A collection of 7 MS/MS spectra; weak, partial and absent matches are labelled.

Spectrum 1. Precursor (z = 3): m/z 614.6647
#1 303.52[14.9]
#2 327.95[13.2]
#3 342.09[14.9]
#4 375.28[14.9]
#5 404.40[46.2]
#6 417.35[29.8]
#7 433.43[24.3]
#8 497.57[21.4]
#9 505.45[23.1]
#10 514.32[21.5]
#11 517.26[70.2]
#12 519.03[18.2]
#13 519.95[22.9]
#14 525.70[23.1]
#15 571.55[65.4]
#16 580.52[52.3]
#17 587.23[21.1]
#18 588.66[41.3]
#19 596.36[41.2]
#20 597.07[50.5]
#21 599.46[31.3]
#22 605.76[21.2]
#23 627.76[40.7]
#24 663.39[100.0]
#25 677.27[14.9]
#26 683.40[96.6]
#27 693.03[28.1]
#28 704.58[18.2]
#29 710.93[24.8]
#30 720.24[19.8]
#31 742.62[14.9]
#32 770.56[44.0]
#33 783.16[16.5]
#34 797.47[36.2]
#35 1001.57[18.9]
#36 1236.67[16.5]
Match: LITIEINPDC[+71.0371]AAITQR - 90%
From protein: Catechol O-methyltransferase (COMT, P21964)
Neutral mass: 1840.972 Da
Marked peaks:
404.40: y3
517.26: y4
417.35: y7^2
580.52: y10^2
683.40: b6
797.47: b7
505.45: b9^2
627.76: b11^2
663.39: b12^2
720.24: b13^2
770.56: b14^2
514.32: y9-H2O^2
1236.67: b11-H2O
710.93: b13-H2O^2

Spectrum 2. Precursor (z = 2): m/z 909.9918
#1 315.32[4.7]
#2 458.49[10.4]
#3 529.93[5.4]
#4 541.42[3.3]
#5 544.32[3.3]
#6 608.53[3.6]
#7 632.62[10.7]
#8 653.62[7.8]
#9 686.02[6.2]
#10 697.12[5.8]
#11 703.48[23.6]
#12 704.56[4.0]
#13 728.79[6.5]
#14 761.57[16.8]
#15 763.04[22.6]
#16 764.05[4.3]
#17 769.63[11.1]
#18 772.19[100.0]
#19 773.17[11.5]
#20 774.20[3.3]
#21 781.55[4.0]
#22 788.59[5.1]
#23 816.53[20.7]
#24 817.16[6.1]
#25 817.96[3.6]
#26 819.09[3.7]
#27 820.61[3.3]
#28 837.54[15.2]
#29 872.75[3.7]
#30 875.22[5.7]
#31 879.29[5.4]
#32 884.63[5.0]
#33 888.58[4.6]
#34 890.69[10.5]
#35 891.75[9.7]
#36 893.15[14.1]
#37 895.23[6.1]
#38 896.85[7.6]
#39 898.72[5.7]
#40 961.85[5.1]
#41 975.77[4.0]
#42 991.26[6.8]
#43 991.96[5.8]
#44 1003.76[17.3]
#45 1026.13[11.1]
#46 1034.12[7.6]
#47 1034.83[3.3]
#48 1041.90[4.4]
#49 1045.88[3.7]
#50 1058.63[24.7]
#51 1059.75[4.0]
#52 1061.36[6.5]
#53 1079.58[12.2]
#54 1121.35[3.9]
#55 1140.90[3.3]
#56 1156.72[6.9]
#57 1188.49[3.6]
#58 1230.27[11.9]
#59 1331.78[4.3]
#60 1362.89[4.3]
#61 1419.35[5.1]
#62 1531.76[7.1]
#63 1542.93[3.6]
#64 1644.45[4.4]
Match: YLPDTLLLEEC[+71.0371]GLLR - 90%
From protein: Catechol O-methyltransferase (COMT, P21964)
Neutral mass: 1817.969 Da
Marked peaks:
458.49: y4
632.62: y5
761.57: y6
890.69: y7
1003.76: y8
1542.93: y13
772.19: y13^2
703.48: b6
816.53: b7
1058.63: b9
1531.76: b13
763.04: y13-H2O^2
788.59: a7
704.56: b6 isotope
1059.75: b9 isotope

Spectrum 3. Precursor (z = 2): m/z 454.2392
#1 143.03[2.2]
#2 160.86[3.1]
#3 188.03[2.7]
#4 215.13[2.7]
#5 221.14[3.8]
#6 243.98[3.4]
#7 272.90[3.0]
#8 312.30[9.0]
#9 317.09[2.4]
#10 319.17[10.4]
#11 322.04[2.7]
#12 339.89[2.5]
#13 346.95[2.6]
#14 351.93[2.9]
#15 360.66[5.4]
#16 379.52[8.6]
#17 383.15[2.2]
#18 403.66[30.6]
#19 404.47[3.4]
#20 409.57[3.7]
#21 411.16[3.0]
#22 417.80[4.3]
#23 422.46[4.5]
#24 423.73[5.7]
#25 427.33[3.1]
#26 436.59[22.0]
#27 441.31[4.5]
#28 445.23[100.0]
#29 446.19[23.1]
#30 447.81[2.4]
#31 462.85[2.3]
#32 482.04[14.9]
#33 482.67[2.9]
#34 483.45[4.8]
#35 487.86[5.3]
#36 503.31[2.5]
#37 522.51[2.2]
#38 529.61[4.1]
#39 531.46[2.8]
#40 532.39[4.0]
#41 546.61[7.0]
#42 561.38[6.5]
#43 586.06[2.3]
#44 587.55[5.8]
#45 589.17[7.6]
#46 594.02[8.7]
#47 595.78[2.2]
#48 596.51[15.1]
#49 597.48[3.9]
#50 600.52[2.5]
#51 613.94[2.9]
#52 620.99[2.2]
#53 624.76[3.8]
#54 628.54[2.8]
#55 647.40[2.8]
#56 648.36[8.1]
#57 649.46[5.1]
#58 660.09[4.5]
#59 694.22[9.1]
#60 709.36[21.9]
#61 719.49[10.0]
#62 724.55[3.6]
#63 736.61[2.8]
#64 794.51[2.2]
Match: TPLNYGSR - 99%
Mass error: +8.7 ppm
Cleavages seen: 5 of 7
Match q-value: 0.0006
From protein: Exophilin-5 (EXPH5, Q8NEV8)
Neutral mass: 906.464 Da
Order taken from the database: G6-R8
Marked peaks:
319.17: y3
482.04: y4
596.51: y5
709.36: y6
403.66: y7^2
312.30: b3
589.17: b5
445.23: precursor-H2O^2
597.48: y5 isotope

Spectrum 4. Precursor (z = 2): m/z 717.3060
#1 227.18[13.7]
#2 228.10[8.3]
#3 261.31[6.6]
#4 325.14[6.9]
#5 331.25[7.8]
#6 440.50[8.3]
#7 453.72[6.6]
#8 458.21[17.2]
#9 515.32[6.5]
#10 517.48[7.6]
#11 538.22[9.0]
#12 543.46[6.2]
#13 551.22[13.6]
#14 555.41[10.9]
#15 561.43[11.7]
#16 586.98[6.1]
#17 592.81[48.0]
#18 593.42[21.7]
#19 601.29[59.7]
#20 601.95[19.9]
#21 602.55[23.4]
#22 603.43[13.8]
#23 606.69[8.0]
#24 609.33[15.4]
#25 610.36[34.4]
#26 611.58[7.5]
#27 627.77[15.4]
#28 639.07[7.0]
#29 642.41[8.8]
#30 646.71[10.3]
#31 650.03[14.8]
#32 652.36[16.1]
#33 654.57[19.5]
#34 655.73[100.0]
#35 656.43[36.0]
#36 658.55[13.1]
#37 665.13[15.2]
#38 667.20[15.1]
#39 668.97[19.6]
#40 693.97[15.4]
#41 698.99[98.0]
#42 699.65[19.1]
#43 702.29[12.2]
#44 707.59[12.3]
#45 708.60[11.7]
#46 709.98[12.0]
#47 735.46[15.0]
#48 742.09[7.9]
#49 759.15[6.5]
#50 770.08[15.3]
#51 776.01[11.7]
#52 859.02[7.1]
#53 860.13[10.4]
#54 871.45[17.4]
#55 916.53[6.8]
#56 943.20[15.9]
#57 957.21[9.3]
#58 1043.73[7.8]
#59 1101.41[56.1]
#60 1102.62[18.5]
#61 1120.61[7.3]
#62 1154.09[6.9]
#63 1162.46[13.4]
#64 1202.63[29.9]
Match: GC[+71.0371]TPSGEGADSEPR - 90%
From protein: G-patch domain and KOW motifs-containing protein (GPKOW, Q92917)
Neutral mass: 1432.597 Da
Marked peaks:
860.13: y8
1101.41: y11
551.22: y11^2
1202.63: y12
601.95: y12^2
1162.46: b12
592.81: y12-H2O^2
742.09: b8-H2O

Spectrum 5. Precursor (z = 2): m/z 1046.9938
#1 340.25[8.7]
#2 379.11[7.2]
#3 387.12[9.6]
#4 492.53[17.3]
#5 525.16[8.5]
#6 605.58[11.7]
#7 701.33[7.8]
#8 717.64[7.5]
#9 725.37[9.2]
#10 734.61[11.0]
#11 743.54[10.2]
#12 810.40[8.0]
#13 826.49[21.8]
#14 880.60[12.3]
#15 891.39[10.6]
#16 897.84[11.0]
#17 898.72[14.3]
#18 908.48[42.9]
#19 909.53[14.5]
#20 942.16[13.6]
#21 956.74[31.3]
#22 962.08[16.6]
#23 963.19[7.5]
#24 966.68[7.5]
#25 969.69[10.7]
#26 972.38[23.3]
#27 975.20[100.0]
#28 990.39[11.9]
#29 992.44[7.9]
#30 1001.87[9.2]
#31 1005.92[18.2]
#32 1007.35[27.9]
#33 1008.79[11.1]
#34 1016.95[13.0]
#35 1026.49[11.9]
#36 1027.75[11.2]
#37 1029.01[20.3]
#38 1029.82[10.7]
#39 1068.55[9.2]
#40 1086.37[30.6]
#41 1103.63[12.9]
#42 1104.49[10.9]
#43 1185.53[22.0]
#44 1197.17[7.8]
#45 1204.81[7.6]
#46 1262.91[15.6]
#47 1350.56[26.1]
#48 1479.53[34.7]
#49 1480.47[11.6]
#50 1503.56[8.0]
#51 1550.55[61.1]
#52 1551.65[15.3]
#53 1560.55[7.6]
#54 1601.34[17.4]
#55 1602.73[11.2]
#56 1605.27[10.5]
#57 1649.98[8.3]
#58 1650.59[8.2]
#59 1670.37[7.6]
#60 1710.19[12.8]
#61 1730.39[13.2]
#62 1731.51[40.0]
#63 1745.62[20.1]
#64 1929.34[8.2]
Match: AVGDTVAEDEVVC[+71.0371]EIETDK - 90%
From protein: Dihydrolipoyllysine-residue succinyltransferase component of 2-oxoglutarate dehydrogenase complex, mitochondrial (DLST, P36957)
Neutral mass: 2091.973 Da
Marked peaks:
908.48: y7
1007.35: y8
1350.56: y11
1479.53: y12
1550.55: y13
962.08: y17^2
1086.37: b11
1185.53: b12
891.39: y7-NH3
990.39: y8-NH3
525.16: b6-H2O
725.37: b8-H2O
909.53: y7 isotope
1480.47: y12 isotope
1551.65: y13 isotope

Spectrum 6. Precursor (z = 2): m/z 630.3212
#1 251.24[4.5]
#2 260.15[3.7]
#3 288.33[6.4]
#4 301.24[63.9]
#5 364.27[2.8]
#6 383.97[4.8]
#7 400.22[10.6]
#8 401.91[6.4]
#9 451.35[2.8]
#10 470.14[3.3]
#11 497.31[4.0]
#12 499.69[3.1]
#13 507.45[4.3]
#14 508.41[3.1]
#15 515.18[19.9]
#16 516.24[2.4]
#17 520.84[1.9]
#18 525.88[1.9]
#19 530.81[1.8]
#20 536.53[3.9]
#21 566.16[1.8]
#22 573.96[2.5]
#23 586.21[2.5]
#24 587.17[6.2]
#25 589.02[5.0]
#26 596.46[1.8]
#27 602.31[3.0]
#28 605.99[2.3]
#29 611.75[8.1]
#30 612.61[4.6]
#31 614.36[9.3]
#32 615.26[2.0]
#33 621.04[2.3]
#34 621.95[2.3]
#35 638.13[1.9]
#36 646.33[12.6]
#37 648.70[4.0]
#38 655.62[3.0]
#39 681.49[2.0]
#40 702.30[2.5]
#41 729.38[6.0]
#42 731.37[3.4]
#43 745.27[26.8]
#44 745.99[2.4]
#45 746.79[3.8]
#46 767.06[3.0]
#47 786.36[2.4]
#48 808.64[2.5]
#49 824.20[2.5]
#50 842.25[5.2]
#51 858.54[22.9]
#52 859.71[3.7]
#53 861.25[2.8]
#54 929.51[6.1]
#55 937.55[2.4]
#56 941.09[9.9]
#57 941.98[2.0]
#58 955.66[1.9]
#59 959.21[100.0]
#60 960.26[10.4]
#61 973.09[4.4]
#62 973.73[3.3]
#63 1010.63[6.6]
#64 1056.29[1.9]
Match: SGDAAIVDMVPGK - 90%
Mass error: +4.1 ppm
Cleavages seen: 8 of 12
Neutral mass: 1258.628 Da
Order taken from the database: S1-D3, P11-K13
Marked peaks:
301.24: y3
400.22: y4
646.33: y6
745.27: y7
858.54: y8
929.51: y9
260.15: b3
515.18: b6
614.36: b7
729.38: b8
959.21: b10
497.31: b6-H2O
516.24: b6 isotope
615.26: b7 isotope
859.71: y8 isotope
960.26: b10 isotope

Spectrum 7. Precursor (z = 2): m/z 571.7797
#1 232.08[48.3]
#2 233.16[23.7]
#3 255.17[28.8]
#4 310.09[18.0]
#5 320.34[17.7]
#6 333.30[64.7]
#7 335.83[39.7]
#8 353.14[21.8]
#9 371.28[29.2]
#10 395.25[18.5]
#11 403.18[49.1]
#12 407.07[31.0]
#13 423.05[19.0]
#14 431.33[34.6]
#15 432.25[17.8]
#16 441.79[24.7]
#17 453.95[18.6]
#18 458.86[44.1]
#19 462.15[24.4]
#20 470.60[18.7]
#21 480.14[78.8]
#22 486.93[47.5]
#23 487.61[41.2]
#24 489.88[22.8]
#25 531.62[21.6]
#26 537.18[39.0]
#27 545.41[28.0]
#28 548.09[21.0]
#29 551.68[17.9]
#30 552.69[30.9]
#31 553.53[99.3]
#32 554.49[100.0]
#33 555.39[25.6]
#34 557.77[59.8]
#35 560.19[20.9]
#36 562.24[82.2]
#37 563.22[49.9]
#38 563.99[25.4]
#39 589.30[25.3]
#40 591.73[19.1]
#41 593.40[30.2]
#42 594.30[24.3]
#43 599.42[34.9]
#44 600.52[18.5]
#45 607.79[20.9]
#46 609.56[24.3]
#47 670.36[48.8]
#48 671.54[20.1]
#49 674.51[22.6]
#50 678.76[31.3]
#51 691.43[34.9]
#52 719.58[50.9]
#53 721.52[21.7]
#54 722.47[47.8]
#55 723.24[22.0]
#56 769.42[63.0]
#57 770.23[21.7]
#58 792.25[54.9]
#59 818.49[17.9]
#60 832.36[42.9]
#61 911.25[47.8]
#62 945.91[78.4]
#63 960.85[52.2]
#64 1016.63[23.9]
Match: unknown
Neutral mass: 1141.545 Da

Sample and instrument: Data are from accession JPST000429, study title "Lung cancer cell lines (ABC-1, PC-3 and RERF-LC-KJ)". The biological source of the sample is Homo sapiens. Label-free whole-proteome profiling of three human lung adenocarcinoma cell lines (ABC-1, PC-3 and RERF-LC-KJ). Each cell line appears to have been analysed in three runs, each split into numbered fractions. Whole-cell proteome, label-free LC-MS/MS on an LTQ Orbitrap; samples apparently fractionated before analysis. Protease used: trypsin. The spectra come from LTQ Orbitrap, and fragmentation was by CID. Fragment m/z values are accurate only to about 0.5.